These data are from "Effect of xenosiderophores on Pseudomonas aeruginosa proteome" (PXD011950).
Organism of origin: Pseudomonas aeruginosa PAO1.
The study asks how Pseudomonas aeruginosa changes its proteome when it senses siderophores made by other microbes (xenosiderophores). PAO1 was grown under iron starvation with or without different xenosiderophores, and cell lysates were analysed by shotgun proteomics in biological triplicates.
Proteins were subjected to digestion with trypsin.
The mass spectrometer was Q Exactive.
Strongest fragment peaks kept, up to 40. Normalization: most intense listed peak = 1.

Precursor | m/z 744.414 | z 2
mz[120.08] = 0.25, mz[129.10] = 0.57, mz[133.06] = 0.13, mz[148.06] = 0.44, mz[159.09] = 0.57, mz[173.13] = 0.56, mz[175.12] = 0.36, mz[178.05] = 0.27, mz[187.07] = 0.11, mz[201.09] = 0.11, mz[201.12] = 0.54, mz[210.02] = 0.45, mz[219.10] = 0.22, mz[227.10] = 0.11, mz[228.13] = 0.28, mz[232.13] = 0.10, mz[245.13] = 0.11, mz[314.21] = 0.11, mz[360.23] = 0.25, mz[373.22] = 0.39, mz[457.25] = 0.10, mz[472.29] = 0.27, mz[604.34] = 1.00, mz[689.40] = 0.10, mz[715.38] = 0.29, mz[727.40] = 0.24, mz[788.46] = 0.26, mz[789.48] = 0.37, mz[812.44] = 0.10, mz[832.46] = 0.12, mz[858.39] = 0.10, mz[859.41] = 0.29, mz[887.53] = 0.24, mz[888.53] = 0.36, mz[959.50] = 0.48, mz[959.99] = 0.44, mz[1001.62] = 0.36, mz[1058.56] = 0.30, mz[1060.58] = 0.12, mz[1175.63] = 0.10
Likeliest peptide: SLINTQVQPFKVN, probability 99%
PTMs: none
Chemical formula: C67H110N18O20
Intensity explained: 35%
Backbone bonds with an ion: 7 of 12
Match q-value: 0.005
Protein match: Alkyl hydroperoxide reductase C (ahpC, Q02UU0)
Protein positions: 2-14
Protein's organism: Pseudomonas aeruginosa
Precursor neutral mass: 1486.813 Da
Termini: one end was not made by the enzyme
Order not fixed by the main ion series: S1-L2, T5-Q8, P9-F10
What each peak is:
  133.06 y1
  232.13 y2
  360.23 y3
  604.34 y5
  1060.58 y9
  201.12 b2
  314.21 b3
  715.38 y6-NH3
  173.13 a2
  373.22 int PFK
  472.29 int PFKV
  120.08 immonium F